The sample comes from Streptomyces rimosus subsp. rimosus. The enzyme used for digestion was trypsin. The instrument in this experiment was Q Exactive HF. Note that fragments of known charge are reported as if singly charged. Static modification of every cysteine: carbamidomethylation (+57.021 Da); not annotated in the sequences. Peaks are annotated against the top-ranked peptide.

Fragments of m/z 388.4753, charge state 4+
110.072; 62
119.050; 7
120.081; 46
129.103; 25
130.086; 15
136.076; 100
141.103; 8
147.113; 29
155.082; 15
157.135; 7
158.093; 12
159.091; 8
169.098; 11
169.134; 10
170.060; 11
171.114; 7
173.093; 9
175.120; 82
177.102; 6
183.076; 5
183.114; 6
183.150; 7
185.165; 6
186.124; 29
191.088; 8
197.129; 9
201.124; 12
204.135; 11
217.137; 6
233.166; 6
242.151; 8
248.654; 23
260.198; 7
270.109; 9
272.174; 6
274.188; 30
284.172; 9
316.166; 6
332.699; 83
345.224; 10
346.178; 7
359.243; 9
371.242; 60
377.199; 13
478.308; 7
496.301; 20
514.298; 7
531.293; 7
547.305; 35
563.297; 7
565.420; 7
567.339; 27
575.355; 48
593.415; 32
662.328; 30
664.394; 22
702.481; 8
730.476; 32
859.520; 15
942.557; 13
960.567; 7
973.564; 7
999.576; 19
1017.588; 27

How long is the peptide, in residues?
The peptide has 13 residues.

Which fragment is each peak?
175.12 = y1, 274.19 = y2, 371.24 = y3, 186.12 = y3 2+, 593.42 = b5, 730.48 = b6, 859.52 = b7, 960.57 = b8, 1017.59 = b9, 158.09 = y1-NH3, 942.56 = b8-H2O, 999.58 = b9-H2O, 565.42 = a5, 702.48 = a6, 169.13 = int PV-CO, 197.13 = int PV, 110.07 = immonium H, 136.08 = immonium Y

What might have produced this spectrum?
RPLLLHETGYPVR
Match confidence: 0.99
Other candidates: nothing close